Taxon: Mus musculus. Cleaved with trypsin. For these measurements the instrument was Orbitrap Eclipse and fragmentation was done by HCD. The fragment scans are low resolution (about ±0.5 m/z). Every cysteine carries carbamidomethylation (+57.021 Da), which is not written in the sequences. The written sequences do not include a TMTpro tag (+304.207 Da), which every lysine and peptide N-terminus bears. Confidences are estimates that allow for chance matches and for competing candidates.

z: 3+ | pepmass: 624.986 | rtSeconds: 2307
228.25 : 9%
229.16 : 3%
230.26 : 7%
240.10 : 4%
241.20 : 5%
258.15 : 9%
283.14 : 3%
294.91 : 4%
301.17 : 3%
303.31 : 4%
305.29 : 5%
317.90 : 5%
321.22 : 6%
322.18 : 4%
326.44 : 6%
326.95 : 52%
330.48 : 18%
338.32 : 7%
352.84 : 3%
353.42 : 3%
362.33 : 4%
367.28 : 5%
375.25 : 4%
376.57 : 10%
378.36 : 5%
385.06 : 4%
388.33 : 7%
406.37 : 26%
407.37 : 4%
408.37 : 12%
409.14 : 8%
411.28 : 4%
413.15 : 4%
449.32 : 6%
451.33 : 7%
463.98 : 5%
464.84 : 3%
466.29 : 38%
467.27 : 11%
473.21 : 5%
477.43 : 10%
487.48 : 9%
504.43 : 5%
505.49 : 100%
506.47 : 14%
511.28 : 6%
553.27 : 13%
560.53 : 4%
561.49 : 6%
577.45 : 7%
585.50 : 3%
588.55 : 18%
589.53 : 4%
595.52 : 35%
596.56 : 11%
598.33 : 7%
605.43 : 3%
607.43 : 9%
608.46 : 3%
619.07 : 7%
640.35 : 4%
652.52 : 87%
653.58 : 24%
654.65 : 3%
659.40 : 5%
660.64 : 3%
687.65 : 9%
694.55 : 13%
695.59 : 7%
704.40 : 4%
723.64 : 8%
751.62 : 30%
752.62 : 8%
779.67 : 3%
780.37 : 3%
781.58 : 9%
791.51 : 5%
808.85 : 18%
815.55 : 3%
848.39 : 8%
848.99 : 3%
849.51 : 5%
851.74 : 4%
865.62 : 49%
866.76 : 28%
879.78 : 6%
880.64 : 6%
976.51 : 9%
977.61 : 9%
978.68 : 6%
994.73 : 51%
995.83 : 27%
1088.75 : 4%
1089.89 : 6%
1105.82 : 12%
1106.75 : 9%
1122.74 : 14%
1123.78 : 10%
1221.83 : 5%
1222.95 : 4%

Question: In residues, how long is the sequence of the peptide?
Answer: 14 residues.

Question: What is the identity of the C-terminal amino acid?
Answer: Arginine, symbol R.

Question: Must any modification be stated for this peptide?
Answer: Yes, it carries oxidation on M3.

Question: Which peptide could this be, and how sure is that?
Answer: TVM(ox)VQEGNVEGAYR
Probability correct: 99%
Other possibilities: none found

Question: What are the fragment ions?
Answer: y2 338.32; y4 466.29; y5 595.52; y6 694.55; y8 865.62; y9 994.73; y10 1122.74; y11 1221.83; b1 406.37; b2 505.49; b3 652.52; b3^2 326.95; b4 751.62; b4^2 376.57; b5 879.78; y5-H2O 577.45; y9-NH3 977.61; b2-H2O 487.48; a2 477.43; b1 13C 407.37; y4 13C 467.27; b2 13C 506.47; y5 13C 596.56; b3 13C 653.58; b4 13C 752.62; y8 13C 866.76; y9-NH3 13C 978.68; y9 13C 995.83; y10 13C 1123.78; y11 13C 1222.95

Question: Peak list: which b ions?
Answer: b1, b2, b3, b4 and b5.

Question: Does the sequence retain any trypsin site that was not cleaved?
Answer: No.